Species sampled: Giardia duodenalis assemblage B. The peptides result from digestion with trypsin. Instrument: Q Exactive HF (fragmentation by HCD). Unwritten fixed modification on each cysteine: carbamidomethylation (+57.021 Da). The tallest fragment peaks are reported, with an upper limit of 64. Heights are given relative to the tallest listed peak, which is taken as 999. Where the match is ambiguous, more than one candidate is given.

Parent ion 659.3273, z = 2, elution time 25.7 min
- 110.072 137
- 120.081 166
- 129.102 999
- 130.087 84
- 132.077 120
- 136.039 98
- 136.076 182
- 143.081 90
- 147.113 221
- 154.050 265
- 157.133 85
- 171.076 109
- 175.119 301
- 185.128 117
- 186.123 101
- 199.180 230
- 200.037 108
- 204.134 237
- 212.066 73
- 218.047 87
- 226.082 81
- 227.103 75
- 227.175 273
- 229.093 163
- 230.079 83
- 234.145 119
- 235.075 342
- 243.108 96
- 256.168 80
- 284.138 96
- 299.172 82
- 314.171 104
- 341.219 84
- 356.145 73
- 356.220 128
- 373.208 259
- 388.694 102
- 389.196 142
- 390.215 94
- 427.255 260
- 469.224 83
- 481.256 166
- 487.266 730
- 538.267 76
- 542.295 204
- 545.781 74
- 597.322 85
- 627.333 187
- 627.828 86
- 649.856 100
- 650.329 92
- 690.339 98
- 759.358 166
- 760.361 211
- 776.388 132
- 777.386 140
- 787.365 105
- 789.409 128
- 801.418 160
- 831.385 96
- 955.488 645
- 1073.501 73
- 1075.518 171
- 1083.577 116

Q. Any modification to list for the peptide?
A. Yes, it bears oxidation on M2.

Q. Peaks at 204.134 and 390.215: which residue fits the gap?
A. The spacing comes out at 186.081. That corresponds to tryptophan (W), residue mass 186.079.

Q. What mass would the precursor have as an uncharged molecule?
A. 1316.640 Da, found by subtracting 1.00728 from the m/z and multiplying the difference by 2.

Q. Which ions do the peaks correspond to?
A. y1 (147.113), y2 (204.134), y3 (390.215), y4 (487.266), y8 (955.488), y9 (1083.577), y9^2+ (542.295), b2 (235.075), b7 (831.385), y1-H2O (129.102), y1-NH3 (130.087), y2-H2O (186.123), b2-CH4SO (171.076), b3-CH4SO (299.172), prec-CH4SO^2+ (627.333), prec-H2O^2+ (650.329), internal PEE (356.145)

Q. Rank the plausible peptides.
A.
* SM[Oxidation]KPEEIPWGK, probability 0.99